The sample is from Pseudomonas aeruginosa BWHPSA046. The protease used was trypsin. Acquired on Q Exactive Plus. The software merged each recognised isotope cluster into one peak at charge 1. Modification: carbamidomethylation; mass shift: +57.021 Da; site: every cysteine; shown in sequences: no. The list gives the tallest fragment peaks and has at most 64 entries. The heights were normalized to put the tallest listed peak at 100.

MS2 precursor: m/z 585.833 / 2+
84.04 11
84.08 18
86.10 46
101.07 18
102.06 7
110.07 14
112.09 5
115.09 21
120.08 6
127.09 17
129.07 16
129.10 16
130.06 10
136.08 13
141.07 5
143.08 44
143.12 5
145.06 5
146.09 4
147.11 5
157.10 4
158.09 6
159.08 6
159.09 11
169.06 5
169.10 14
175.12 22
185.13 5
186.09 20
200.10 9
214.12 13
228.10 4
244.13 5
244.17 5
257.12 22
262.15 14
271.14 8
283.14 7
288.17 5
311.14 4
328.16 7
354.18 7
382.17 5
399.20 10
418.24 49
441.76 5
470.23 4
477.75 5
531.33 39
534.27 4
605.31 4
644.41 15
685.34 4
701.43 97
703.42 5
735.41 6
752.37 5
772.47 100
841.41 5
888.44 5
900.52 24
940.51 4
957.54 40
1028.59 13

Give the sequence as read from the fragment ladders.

Precursor at m/z 585.833 and 2+, hence neutral mass 1169.651 Da.

For the y series, read from the C-terminus and start from water plus a proton (19.018):
y1 175.12: +156.10 = R
y2 262.15: +87.03 = S
y ion 418.24: +156.09 = a gap consistent with R, or G + V
y ion 531.33: +113.09 = L/I
y ion 644.41: +113.08 = L/I
y ion 701.43: +57.02 = G
y ion 772.47: +71.04 = A
y ion 957.54: +185.07 = a gap consistent with A + N, or G + Q
y ion 1028.59: +71.05 = A
Final y -> MH+: 142.07 = possibly A + A

Reading the b ions from the N-terminus, with a proton (1.007) as the start:
b2 143.08: +142.07 = possibly A + A
b3 214.12: +71.04 = A
b4 271.14: +57.02 = G
b5 399.20: +128.06 = Q

Result: [gap 142.07]AGQAGLL[gap 156.09]SR, incomplete where a mass is shown. Mass does not tell L from I, so L stands for either.

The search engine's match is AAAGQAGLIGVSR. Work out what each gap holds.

142.07 = AA (calculated 142.074)
156.09 = GV (calculated 156.090)
Its calculated mass is 1169.652 Da, and the precursor gives 1169.651.

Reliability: near certain, 99%
Fragment assignments: 84.04 [Q-NH3 immonium] | 86.10 [L/I immonium] | 101.07 [Q immonium] | 112.09 [R-NH3 immonium] | 115.09 [a2] | 129.07 [internal AG] | 129.10 [internal GV-CO] | 143.08 [b2] | 157.10 [internal GV] | 158.09 [y1-NH3] | 175.12 [y1] | 186.09 [internal GQ] | 200.10 [internal QA] | 214.12 [b3] | 244.13 [internal GVS] | 257.12 [internal AGQ] | 262.15 [y2] | 271.14 [b4] | 328.16 [internal AAGQ] | 382.17 [b5-NH3] | 399.20 [b5] | 418.24 [y4] | 441.76 [y9-H2O++] | 531.33 [y5] | 644.41 [y6] | 701.43 [y7] | 735.41 [b9-H2O] | 772.47 [y8] | 940.51 [y10-NH3] | 957.54 [y10] | 1028.59 [y11]